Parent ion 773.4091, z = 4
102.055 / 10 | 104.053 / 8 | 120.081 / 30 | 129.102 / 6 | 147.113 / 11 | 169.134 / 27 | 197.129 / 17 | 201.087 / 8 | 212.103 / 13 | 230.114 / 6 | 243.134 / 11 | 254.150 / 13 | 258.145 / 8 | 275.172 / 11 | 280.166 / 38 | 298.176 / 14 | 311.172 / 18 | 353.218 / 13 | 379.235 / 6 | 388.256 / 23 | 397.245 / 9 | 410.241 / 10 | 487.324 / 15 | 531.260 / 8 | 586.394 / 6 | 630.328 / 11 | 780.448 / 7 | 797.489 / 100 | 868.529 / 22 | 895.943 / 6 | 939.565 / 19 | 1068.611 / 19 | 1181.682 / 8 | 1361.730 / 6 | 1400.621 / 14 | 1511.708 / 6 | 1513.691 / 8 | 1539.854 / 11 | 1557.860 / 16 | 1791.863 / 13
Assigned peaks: y1 at 147.11, y2 at 275.17, y3 at 388.26, y4 at 487.32, y5 at 586.39, y7 at 797.49, y8 at 868.53, y9 at 939.57, y10 at 1068.61, y11 at 1181.68, b5 at 531.26, b6 at 630.33, b13 at 1400.62, b14 at 1513.69, y1-H2O at 129.10, y2-NH3 at 258.15, int(PV-CO) at 169.13, int(PV) at 197.13, int(AE) at 201.09, int(PN) at 212.10, int(TQ) at 230.11, int(IE) at 243.13, int(PVT-H2O) at 280.17, int(PVT) at 298.18, int(PNV) at 311.17, int(PVTV) at 397.25, int(PNVV) at 410.24, imm(E) at 102.06, imm(M) at 104.05, imm(F) at 120.08
Best match: IGMTQVFAENGDLIPVTVIEAAPNVVLQK + an aluminium ion in place of three protons (+23.958 Da) (site open)
Estimated probability: 0.90
Other possibilities: none found
Species: Bacillus subtilis

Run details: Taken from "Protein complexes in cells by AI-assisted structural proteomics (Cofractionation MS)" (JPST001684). The biological material was derived from Bacillus subtilis subsp. subtilis str. 168. The sample: strain: 168. Protein cleavage by trypsin. For these measurements the instrument was Q Exactive.